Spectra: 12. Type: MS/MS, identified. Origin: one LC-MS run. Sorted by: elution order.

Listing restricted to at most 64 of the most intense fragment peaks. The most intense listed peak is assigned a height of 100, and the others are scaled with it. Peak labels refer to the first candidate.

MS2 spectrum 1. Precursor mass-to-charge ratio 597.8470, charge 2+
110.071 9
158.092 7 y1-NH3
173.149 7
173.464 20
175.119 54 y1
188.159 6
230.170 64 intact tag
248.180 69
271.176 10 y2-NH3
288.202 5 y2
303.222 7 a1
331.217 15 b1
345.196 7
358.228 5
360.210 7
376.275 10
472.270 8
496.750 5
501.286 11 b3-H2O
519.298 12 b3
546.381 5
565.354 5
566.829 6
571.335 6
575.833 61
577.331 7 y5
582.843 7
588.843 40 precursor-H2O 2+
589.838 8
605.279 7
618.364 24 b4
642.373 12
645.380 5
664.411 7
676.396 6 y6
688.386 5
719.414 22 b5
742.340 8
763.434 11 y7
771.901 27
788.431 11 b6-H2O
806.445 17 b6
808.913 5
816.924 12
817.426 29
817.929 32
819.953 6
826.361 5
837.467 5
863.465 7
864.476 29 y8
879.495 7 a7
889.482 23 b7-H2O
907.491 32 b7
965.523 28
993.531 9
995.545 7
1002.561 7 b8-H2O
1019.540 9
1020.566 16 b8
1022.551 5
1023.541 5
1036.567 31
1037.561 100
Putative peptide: [TMT6plex]-TTSVTSTLR, probability 99%
Theoretical neutral mass: 1193.6819 Da
Intensity explained: 41%
Source protein: Methyltransferase-like protein (CTHT_0029030, G0S816)
Organism: Chaetomium thermophilum
Neutral mass: 1193.679 Da

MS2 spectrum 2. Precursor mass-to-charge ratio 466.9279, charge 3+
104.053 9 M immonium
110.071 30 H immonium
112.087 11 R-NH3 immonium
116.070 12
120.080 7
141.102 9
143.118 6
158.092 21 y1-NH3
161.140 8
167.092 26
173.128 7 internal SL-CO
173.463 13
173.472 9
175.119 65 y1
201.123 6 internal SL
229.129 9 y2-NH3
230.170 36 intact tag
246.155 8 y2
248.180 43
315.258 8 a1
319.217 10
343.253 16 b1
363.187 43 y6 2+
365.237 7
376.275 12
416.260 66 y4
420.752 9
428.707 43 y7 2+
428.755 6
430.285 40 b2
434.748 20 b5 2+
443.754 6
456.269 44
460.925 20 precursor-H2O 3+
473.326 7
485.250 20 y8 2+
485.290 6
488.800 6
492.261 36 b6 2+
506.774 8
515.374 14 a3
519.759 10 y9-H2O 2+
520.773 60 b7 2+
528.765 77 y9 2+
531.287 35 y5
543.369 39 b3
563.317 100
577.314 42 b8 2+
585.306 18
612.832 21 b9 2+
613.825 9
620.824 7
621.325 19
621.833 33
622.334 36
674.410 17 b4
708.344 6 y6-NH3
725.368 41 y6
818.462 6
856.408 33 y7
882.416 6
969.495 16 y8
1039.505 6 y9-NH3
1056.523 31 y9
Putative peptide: [TMT6plex]-LSLMH[Carbamidomethyl]DGLAR, probability 90%
Theoretical neutral mass: 1397.7652 Da
Intensity explained: 67%
Source protein: 40S ribosomal protein S12 (CTHT_0070080, G0SHH9)
Organism: Chaetomium thermophilum
Neutral mass: 1397.762 Da

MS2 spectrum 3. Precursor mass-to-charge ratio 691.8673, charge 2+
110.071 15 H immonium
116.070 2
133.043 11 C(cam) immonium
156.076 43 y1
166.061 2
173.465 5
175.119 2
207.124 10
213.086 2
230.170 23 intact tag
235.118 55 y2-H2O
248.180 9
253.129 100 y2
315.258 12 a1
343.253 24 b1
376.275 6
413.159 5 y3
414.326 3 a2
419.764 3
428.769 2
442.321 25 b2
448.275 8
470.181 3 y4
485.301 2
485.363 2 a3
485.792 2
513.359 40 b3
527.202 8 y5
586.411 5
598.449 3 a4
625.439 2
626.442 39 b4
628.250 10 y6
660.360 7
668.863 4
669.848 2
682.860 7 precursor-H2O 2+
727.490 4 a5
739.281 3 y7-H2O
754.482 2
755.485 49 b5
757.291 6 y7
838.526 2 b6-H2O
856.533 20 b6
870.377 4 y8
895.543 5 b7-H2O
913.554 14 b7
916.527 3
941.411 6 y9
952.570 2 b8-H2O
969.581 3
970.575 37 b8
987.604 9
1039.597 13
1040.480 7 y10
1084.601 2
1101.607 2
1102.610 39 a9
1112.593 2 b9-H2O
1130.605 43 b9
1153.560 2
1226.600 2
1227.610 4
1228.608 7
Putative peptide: [TMT6plex]-IVAIETGGC[Carbamidomethyl]PH, probability 99%
Theoretical neutral mass: 1381.7227 Da
Intensity explained: 84%
Source protein: Urease accessory protein ureG-like protein (CTHT_0002190, G0RZ97)
Organism: Chaetomium thermophilum
Neutral mass: 1381.720 Da

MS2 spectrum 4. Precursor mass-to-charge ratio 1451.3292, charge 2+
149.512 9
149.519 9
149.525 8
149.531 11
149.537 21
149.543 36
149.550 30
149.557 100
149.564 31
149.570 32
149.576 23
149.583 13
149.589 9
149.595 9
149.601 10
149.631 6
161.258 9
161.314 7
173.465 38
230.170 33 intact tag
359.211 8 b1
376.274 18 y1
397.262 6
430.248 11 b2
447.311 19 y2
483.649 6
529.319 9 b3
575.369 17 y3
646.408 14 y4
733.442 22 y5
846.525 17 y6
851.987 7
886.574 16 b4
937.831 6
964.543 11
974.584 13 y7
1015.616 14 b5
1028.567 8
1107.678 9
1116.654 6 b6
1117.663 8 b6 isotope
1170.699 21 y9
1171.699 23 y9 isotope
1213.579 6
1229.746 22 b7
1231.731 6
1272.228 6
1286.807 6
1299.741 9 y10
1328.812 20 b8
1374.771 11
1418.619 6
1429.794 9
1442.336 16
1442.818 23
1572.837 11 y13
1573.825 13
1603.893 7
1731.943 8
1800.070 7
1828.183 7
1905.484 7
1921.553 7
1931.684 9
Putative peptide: [TMT6plex]-EAVK[TMT6plex]ETLVGSEEPVQLSAQAK[TMT6plex] selected as M+1, probability 99%
Theoretical neutral mass: 2899.6475 Da
Intensity explained: 35%
Source protein: Mitochondrial aspartate-glutamate transporter AGC1 (CTHT_0052990, G0SDU1)
Organism: Chaetomium thermophilum
Neutral mass: 2900.644 Da (M+1 peak)

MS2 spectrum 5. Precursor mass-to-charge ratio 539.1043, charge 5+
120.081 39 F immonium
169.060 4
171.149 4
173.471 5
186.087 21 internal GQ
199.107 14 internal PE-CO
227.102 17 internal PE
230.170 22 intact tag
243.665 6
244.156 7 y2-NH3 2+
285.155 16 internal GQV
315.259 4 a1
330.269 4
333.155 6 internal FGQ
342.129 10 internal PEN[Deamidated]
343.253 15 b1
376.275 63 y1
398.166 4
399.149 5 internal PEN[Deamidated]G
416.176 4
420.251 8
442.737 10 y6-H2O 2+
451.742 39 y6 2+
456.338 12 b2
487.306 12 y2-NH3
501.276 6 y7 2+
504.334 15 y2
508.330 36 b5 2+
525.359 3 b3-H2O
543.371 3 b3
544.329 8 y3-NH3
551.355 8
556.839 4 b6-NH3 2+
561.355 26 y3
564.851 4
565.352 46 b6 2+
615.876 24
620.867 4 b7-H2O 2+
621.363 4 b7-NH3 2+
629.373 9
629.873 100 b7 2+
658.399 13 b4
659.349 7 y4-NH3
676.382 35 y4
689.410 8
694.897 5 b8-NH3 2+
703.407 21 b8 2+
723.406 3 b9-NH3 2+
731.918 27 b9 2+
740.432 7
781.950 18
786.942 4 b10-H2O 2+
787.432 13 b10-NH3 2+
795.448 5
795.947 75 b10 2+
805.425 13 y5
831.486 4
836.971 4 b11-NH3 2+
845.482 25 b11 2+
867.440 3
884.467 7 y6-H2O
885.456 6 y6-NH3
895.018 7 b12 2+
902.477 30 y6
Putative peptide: [TMT6plex]-IISDK[TMT6plex]NEFGQVVPEN[Deamidated]GQK[TMT6plex] selected as M+1, probability 90%
Theoretical neutral mass: 2689.4895 Da
Intensity explained: 87%
Source protein: Beta-xylanase (CTHT_0050050, G0SBF1)
Organism: Chaetomium thermophilum
Neutral mass: 2690.485 Da (M+1 peak)

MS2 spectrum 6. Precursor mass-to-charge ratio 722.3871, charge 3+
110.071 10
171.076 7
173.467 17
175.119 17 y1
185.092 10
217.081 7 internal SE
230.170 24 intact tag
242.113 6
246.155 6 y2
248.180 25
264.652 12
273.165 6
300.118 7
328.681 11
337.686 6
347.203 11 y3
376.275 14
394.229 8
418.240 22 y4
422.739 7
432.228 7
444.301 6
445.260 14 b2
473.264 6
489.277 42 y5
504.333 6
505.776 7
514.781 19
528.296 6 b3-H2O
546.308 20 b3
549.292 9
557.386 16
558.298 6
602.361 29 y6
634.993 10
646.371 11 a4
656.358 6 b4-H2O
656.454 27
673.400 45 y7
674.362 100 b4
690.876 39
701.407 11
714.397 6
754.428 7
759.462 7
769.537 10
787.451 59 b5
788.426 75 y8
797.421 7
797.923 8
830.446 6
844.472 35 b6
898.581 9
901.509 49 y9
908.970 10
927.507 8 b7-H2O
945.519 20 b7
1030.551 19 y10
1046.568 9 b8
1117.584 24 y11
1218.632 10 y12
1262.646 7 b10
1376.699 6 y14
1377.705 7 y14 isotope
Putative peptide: [TMT6plex]-SQTQIGTTSELDALAATAR selected as M+2, probability 99%
Theoretical neutral mass: 2162.1382 Da
Intensity explained: 64%
Source protein: ML-like domain-containing protein (CTHT_0047380, G0S9W1)
Organism: Chaetomium thermophilum
Neutral mass: 2164.139 Da (M+2 peak)

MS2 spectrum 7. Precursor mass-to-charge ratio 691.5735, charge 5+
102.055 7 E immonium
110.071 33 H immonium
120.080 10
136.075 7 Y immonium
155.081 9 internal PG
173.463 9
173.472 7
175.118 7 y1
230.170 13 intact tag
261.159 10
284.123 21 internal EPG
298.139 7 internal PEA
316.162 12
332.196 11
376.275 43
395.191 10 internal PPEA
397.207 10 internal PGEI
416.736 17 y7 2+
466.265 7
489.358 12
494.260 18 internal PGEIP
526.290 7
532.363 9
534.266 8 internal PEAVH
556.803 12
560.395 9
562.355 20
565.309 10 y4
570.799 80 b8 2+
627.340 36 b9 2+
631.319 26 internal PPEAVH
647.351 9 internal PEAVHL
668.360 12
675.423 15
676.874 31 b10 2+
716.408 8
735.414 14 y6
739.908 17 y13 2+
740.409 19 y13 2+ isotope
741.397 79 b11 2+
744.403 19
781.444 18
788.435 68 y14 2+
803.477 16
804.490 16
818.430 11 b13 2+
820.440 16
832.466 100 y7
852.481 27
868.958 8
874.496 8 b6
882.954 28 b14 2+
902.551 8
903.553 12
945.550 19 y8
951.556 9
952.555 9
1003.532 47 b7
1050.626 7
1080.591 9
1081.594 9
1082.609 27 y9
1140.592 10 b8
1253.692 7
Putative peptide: [TMT6plex]-MTIVEAEHIVEPGEIPPEAVHLPGIYVQR selected as M+1, probability 99%
Theoretical neutral mass: 3451.8377 Da
Intensity explained: 67%
Source protein: Succinyl-CoA:3-ketoacid-coenzyme A transferase (CTHT_0017510, G0S2K1)
Organism: Chaetomium thermophilum
Neutral mass: 3452.831 Da (M+1 peak)

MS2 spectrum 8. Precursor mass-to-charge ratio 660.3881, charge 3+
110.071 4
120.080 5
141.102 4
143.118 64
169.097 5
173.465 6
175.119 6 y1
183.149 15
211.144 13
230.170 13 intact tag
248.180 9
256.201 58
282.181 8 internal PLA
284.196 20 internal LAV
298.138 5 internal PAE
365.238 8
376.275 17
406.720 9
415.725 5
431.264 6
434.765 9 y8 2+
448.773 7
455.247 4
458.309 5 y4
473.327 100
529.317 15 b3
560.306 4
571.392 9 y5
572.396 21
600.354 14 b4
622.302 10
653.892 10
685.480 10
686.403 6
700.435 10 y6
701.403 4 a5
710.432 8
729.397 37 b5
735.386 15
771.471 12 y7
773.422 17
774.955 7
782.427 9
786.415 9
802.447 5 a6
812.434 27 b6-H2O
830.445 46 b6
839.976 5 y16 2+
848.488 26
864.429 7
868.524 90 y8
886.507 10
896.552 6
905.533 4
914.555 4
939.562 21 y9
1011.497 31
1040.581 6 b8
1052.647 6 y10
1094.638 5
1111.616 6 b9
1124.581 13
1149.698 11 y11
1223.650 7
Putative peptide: [TMT6plex]-AIDAETPLAPAELAVLR, probability 90%
Theoretical neutral mass: 1978.1302 Da
Intensity explained: 41%
Source protein: Mitochondrial fission 1 protein (CTHT_0030000, G0S8I4)
Organism: Chaetomium thermophilum
Neutral mass: 1978.142 Da

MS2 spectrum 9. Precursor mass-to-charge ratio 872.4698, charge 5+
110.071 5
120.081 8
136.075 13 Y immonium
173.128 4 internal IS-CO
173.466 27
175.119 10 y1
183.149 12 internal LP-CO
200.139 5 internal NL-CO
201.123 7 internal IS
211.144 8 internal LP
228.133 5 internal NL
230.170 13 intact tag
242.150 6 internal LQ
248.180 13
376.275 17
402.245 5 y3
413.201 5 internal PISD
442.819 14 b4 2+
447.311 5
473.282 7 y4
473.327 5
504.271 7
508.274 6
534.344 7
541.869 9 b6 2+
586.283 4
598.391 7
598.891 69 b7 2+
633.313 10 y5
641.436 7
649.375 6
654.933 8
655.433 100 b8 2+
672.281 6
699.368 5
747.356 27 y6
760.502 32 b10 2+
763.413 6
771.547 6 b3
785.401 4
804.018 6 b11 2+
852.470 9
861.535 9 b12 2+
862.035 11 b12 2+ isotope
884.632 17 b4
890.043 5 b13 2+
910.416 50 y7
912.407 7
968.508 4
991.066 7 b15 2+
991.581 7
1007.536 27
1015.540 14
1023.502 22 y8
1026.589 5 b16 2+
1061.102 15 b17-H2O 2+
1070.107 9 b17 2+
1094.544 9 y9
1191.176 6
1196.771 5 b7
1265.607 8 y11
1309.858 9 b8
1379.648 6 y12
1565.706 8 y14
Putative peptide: [TMT6plex]-K[TMT6plex]LALPTNLPISDGSDASLQVVTIGENGNALYNC[Carbamidomethyl]ANIR selected as M+1, probability 95%
Theoretical neutral mass: 4356.3153 Da
Intensity explained: 71%
Source protein: Copper acquisition factor BIM1-like domain-containing protein (CTHT_0074010, G0SI03)
Organism: Chaetomium thermophilum
Neutral mass: 4357.313 Da (M+1 peak)

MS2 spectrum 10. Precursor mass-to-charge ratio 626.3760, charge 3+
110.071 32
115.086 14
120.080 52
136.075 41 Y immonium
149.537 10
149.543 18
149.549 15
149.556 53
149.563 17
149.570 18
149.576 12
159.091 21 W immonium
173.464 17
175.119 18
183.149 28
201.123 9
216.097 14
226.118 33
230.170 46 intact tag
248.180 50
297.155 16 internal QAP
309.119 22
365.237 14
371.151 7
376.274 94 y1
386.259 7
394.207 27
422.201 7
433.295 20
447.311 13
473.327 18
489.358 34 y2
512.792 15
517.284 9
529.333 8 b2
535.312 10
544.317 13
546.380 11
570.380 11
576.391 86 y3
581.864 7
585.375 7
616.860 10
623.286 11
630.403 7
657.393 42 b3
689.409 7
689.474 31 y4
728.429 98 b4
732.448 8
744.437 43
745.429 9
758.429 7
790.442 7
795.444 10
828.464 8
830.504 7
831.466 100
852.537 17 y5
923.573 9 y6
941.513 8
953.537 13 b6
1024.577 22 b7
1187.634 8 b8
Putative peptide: [TMT6plex]-WLQAPQAYISLK[TMT6plex] selected as M+1, probability 99%
Theoretical neutral mass: 1875.1024 Da
Intensity explained: 40%
Source protein: 1,4-alpha-glucan-branching enzyme (CTHT_0006230, G0RYC8)
Organism: Chaetomium thermophilum
Neutral mass: 1876.106 Da (M+1 peak)

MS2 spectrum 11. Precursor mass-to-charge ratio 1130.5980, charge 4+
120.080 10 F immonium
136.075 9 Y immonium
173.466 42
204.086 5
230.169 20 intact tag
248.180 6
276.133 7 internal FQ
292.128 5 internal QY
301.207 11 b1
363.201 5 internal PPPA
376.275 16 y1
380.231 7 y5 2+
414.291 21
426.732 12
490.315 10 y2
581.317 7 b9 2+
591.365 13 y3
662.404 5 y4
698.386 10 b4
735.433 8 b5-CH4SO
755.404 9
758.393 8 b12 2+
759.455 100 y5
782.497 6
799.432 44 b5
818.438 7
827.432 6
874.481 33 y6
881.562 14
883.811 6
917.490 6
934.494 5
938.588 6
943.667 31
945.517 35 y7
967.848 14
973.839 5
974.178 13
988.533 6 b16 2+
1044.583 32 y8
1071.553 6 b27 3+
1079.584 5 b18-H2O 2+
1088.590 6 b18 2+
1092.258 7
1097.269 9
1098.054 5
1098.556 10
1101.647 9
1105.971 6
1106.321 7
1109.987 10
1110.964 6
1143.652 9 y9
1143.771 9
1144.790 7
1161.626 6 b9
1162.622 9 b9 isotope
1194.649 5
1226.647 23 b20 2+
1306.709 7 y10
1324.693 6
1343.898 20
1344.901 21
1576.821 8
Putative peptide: [TMT6plex]-AM[Oxidation]IHTPPPAPEQPLIHSLFEPVTSTFQYVVADPATNK[TMT6plex] selected as M+1, probability 95%
Theoretical neutral mass: 4517.3711 Da
Intensity explained: 57%
Source protein: Metallo-beta-lactamase domain-containing protein (CTHT_0049470, G0SBA0)
Organism: Chaetomium thermophilum
Neutral mass: 4518.363 Da (M+1 peak)

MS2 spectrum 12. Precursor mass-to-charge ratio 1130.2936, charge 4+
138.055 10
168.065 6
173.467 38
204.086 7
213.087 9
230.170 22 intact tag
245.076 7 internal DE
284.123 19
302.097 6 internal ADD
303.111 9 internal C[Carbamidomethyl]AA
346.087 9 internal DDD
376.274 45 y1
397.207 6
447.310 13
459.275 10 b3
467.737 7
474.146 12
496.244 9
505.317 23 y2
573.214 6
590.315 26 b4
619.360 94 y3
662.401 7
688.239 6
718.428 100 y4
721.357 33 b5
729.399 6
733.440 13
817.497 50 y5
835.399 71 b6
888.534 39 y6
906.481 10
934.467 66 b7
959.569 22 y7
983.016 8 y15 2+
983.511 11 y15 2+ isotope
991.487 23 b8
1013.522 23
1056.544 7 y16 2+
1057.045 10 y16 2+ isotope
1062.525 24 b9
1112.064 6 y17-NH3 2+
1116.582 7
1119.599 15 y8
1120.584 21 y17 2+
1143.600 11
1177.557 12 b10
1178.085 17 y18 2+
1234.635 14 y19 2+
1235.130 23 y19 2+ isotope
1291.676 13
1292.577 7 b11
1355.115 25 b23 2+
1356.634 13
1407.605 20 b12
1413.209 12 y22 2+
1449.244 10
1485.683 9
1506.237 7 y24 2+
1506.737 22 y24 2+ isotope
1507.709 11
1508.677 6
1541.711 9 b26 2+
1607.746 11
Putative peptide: [TMT6plex]-GATMMNVGADDDVDADELLDQFRPYLMGQC[Carbamidomethyl]AAVVNEK[TMT6plex] selected as M+1, probability 99%
Theoretical neutral mass: 4516.1425 Da
Intensity explained: 76%
Source protein: 2-nitropropane dioxygenase-like protein (CTHT_0038630, G0S8M6)
Organism: Chaetomium thermophilum
Neutral mass: 4517.145 Da (M+1 peak)

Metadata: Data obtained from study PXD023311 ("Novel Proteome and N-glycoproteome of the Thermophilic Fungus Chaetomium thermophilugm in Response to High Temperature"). Sampled organism(s): Thermochaetoides thermophila. Recorded for this sample: strain: CGMCC 3.17990; material: mycelium; medium: CCM medium; time: 3 days growth; temperature: 30, 50 and 55 °C mixed in one TMT set; fraction: 16. Protease: trypsin. Recorded with HCD fragmentation (instrument: Q Exactive Plus).